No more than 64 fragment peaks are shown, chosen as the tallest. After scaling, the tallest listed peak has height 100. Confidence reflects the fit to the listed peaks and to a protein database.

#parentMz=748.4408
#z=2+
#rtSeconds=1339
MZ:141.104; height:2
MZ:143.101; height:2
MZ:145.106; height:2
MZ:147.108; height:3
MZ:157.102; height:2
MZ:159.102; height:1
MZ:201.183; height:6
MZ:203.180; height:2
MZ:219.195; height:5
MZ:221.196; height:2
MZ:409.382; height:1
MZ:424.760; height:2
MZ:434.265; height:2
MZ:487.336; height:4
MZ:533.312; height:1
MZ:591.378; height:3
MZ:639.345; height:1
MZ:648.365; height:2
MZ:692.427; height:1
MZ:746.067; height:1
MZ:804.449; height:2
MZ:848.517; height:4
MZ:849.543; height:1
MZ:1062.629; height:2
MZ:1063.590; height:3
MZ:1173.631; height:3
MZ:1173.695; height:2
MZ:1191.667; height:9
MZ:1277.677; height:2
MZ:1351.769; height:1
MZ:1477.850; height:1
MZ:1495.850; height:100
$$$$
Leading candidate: (+304.21)-EVDRPGSK(+304.21)
Probability: 0.90
Chemical formula: C50[13C]14H110N18[15N]2O20
Calculated mass: 1494.8616 Da
Precursor mass error: +3.7 ppm
Cleavages seen: 3 of 7
Protein: Large ribosomal subunit protein uL3 (RPL3, P39023)
Labelled peaks:
mz,ion
424.760,y5^2
692.427,y4
804.449,b4
848.517,y5
1062.629,y7

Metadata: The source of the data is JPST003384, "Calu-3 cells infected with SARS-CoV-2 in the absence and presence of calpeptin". Taxon: Homo sapiens. Recorded for this sample: strain: Calu-3; material: cells. Proteins were cut into peptides with trypsin. Source instrument: TripleTOF 5600.